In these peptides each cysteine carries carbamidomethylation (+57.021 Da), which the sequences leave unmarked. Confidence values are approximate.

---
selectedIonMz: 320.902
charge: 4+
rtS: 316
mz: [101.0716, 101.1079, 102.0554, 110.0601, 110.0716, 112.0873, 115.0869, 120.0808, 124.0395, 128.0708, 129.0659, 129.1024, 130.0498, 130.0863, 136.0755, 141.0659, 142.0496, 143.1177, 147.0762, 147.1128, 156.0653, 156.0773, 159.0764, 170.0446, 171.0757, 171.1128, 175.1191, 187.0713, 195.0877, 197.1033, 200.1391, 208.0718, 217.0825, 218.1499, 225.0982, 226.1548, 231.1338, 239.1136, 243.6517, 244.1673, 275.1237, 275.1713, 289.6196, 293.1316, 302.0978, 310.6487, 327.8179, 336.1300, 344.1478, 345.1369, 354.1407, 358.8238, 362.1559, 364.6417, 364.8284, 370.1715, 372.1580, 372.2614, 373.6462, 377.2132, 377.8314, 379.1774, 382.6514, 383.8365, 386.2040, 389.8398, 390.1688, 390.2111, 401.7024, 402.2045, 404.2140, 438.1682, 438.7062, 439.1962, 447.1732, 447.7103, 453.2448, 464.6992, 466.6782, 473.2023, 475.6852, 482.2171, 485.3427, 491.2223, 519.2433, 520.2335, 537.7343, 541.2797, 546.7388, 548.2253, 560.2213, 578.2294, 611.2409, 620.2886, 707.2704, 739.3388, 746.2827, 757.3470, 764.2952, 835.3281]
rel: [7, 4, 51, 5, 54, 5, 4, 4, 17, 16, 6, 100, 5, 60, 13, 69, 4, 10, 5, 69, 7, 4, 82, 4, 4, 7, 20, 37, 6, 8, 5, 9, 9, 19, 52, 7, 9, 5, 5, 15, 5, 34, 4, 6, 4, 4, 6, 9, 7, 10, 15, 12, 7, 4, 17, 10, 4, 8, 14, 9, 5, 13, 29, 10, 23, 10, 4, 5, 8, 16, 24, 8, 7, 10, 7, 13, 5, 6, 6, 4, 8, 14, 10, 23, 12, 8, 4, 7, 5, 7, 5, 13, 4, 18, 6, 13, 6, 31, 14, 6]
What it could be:
#1 LGESHHTDEGAK [very strong]
Mods: none; Molecular formula: C52H81N17O21; Calculated mass: 1279.5793 Da; Matched intensity: 48%; Cleavages seen: 11 of 11; Order not shown by the fragments: none
Marked peaks:
101.1079	K immonium
102.0554	E immonium
110.0716	H immonium
129.1024	y1-H2O
130.0863	y1-NH3
143.1177	a2
147.1128	y1
171.1128	b2
200.1391	y2-H2O
218.1499	y2
275.1713	y3
293.1316	b8^3+
302.0978	internal DEG
310.6487	y6^2+
327.8179	y9^3+
336.1300	internal ESH-H2O
344.1478	internal SHH-H2O
354.1407	internal ESH
362.1559	internal SHH
370.1715	y7-H2O^2+
379.1774	y7^2+
386.2040	y4-H2O
389.8398	y11^3+
404.2140	y4
438.7062	y8-H2O^2+
439.1962	b8^2+
447.7103	y8^2+
482.2171	y9-H2O^2+
491.2223	y9^2+
519.2433	y5
546.7388	y10-H2O^2+
620.2886	y6
739.3388	y7-H2O
757.3470	y7

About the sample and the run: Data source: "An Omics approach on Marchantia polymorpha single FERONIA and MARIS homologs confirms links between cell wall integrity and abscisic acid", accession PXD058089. The sample was taken from Marchantia polymorpha. Sample conditions: run type: fraction series; material: thallus with rhizoids; pooled conditions: Tak-1, Tak-2, Mpfer-1, Mpmri-1; extract: strong cation exchange fractionation; fraction: SCX fraction 8. Enzyme: trypsin. These are HCD spectra acquired on Q Exactive Plus.